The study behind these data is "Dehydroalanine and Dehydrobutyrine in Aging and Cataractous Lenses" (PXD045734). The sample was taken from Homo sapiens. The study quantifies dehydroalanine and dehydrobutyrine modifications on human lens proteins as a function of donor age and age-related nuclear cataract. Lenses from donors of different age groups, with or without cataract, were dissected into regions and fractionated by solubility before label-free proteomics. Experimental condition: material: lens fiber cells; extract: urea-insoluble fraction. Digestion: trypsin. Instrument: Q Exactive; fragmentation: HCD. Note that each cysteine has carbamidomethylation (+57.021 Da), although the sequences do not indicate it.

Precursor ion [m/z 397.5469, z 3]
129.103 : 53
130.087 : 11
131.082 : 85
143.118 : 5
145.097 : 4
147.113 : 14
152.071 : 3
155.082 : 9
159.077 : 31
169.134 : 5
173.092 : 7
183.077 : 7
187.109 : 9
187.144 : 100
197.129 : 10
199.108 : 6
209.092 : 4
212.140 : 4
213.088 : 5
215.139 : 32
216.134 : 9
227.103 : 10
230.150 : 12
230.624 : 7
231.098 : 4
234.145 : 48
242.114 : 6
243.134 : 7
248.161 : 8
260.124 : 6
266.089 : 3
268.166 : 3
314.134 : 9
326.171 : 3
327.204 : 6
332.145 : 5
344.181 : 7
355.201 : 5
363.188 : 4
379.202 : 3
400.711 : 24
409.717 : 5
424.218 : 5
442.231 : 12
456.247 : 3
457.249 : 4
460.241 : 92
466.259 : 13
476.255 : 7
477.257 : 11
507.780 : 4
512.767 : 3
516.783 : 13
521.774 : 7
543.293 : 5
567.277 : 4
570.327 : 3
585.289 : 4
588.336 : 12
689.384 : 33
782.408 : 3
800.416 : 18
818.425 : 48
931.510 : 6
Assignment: SATLETKPESK
How sure: 0.99
PTMs: none
Precursor error: -0.1 ppm
Intensity explained: 88%
Backbone bonds with an ion: 9 of 10
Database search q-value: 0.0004
Taxon: Homo sapiens
Precursor neutral mass: 1189.619 Da
Order not fixed by the main ion series: S1-A2
Assigned peaks:
m/z 129.103: y_1-H2O
m/z 130.087: y_1-NH3
m/z 131.082: a_2
m/z 147.113: y_1
m/z 159.077: b_2
m/z 173.092: y_3-H2O^2
m/z 187.144: int. TL-CO
m/z 197.129: int. TL-H2O
m/z 199.108: int. PE-CO
m/z 209.092: int. PE-H2O
m/z 212.140: int. TK-H2O
m/z 213.088: int. ET-H2O
m/z 215.139: int. TL
m/z 216.134: y_2-H2O
m/z 227.103: int. PE
m/z 230.150: int. TK
m/z 230.624: y_4^2
m/z 231.098: int. ET
m/z 234.145: y_2
m/z 242.114: b_3-H2O
m/z 243.134: int. LE
m/z 260.124: b_3
m/z 314.134: int. PES
m/z 326.171: int. TLE-H2O
m/z 327.204: int. TKP
m/z 344.181: int. TLE
m/z 355.201: b_4-H2O
m/z 363.188: y_3
m/z 400.711: y_7-H2O^2
m/z 409.717: y_7^2
m/z 442.231: y_4-H2O
m/z 456.247: int. ETKP
m/z 457.249: y_8-H2O^2
m/z 460.241: y_4
m/z 466.259: y_8^2
m/z 507.780: y_9-H2O^2
m/z 516.783: y_9^2
m/z 543.293: y_10-H2O^2
m/z 570.327: y_5-H2O
m/z 585.289: b_6-H2O
m/z 588.336: y_5
m/z 689.384: y_6
m/z 800.416: y_7-H2O
m/z 818.425: y_7
m/z 931.510: y_8